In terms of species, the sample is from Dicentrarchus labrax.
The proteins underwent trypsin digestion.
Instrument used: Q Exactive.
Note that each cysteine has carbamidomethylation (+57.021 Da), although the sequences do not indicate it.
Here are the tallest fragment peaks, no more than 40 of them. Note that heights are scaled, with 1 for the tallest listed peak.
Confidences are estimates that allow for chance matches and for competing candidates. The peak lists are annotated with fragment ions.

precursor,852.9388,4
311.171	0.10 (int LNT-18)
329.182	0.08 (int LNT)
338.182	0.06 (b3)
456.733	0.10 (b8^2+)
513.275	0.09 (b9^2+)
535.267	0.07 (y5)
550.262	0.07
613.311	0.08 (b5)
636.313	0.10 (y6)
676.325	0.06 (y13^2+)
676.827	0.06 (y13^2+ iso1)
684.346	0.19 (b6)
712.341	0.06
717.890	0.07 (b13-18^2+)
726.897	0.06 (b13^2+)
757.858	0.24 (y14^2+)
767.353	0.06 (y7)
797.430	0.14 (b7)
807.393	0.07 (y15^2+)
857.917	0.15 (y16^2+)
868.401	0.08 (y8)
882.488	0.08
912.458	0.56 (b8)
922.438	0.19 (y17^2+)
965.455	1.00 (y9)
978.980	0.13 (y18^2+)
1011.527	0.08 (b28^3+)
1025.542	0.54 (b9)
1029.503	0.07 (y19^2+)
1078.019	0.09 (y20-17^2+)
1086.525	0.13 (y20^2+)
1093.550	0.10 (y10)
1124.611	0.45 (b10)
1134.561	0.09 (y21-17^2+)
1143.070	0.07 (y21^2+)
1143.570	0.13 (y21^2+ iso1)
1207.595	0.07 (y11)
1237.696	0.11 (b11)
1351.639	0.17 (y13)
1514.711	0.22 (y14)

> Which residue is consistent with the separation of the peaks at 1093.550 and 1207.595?
The separation is 114.045, consistent with asparagine (N) at residue mass 114.043.

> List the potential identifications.
LSHFQAIDLVLNTLETVYGSNKPTMTSAAMR 0.99

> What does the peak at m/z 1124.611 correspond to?
It is b10 at m/z 1124.611: the first 10 residues (LSHFQAIDLV), charge 1+.

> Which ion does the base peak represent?
The identity of the m/z 965.455 peak is y9: the last 9 residues (PTMTSAAMR), charge 1+.